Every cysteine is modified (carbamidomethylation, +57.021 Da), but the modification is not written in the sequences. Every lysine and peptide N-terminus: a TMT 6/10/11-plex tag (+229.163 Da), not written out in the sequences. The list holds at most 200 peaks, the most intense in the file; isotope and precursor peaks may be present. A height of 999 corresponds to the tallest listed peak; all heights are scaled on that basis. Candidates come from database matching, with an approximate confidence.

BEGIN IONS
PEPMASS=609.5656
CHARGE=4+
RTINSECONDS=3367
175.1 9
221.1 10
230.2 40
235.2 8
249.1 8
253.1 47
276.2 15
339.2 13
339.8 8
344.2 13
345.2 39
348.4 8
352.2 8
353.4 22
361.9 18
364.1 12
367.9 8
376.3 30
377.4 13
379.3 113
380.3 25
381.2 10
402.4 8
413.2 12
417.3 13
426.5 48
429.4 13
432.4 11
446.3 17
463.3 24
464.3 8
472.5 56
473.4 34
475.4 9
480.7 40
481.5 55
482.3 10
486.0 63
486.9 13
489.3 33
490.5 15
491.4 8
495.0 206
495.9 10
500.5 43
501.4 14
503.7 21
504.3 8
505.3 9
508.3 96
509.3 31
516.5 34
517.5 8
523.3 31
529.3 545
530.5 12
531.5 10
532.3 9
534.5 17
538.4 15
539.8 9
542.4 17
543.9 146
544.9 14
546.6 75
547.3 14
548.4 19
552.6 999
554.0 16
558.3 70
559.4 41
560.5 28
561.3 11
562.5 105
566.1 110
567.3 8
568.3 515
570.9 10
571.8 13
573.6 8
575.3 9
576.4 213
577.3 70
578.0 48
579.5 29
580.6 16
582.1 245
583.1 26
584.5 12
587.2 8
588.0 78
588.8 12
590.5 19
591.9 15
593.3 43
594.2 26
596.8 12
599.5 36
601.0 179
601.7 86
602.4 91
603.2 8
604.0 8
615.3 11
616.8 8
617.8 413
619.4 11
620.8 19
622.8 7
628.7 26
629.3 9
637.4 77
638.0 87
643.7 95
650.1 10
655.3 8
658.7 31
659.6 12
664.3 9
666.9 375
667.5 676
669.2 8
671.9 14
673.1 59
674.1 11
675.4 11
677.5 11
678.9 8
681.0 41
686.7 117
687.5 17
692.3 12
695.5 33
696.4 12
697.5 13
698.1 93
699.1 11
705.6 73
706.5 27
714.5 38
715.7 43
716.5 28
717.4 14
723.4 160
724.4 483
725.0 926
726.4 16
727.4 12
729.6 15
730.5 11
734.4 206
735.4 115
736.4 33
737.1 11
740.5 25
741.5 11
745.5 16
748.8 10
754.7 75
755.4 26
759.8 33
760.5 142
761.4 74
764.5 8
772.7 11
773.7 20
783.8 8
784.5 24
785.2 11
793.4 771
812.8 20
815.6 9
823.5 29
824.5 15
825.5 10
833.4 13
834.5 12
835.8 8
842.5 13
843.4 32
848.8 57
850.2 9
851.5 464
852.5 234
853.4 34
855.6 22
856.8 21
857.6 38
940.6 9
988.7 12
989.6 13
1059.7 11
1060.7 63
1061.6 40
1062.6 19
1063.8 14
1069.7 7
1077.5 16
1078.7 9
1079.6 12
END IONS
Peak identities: 345.2 is b1, 379.3 is y3, 380.3 is y3 iso1, 489.3 is b3, 495.0 is b7^2+, 508.3 is y4, 509.3 is y4 iso1, 529.3 is y12^3+, 552.6 is b8^2+, 558.3 is b4-H2O, 568.3 is b12^3+, 576.4 is b4, 577.3 is b4 iso1, 582.1 is y8^2+, 601.7 is b9^2+, 617.8 is y9^2+, 643.7 is b14^3+ or y15-H2O^3+, 666.9 is y10^2+, 686.7 is b15^3+, 698.1 is y17^3+, 723.4 is b5, 724.4 is y11^2+, 734.4 is y6, 735.4 is y6 iso1, 851.5 is b6 or b12^2+
Peptide call: DSGSFQHDVAAKPEEGFR (99%)
Elemental formula: C101[13C]8H165N27[15N]2O34 | Calculated monoisotopic mass: 2434.2283 Da | Mass error: +2.1 ppm | Explained intensity: 46% | Cleavages seen: 12 of 17 | Protein: Homologous recombination OB-fold protein (HROB, Q8N3J3) | Protein's organism: Homo sapiens | Stretches of unproven order: S2-G3, A11-K12, P13-E14, G16-R18

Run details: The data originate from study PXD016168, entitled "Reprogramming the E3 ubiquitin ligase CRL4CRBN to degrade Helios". Taxonomy: Homo sapiens. Conditions of this sample: run type: fraction series; strain: Jurkat; material: cells; health: T-cell acute lymphoblastic leukemia cell line; time: 4 hours; tmt channels: vehicle (DMSO) x3, ALV1 1 µM, ALV2 1 µM; fraction: 13. Proteolysis was carried out with trypsin. The instrument was Orbitrap Fusion Lumos, and the fragmentation method was CID. The fragment scans are low resolution (about ±0.5 m/z).